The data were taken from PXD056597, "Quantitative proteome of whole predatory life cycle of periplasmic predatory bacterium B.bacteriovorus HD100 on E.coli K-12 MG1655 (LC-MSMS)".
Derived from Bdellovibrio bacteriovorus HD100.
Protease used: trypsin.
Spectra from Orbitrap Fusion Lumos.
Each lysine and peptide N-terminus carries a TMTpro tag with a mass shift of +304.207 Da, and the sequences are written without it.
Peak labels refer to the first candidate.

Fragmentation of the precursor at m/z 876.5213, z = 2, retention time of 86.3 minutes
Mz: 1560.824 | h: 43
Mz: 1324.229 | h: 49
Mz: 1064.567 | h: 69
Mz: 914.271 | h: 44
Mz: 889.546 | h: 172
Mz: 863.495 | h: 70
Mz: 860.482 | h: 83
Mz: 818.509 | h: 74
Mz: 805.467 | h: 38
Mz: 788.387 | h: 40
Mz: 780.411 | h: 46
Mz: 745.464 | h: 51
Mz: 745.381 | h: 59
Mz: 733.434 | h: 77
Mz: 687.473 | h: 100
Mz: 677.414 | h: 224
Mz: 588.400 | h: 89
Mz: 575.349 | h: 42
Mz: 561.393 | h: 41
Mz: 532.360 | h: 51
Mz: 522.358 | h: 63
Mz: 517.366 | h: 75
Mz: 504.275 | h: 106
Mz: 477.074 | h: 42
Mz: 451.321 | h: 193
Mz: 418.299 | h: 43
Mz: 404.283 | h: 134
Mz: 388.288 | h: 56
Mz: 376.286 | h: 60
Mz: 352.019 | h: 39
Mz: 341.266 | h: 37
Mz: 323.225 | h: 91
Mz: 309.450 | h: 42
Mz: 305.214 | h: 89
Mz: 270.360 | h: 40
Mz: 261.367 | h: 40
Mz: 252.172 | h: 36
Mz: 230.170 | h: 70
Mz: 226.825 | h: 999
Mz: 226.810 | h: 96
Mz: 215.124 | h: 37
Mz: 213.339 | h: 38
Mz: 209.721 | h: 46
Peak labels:
  451.32 y1
  677.41 y3
  863.50 y4
  404.28 b1
  588.40 b3
  687.47 b4
  818.51 b5
  889.55 b6
  376.29 a1
  305.21 intact tag
Top hit: VALVMAWPEK, 98%
PTMs: only the fixed ones | Elemental formula: C70[13C]14H136N14[15N]4O19S | Calculated mass: 1751.0301 Da | Explained intensity: 31% | Cleavages seen: 7 of 9 | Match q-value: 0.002 | Protein: Uncharacterized protein (Bd2436, Q6MKF8) | Protein positions: 141-150 | Organism: Bdellovibrio bacteriovorus | Measured neutral mass: 1751.028 Da | Order not fixed by the main ion series: A2-L3, P8-E9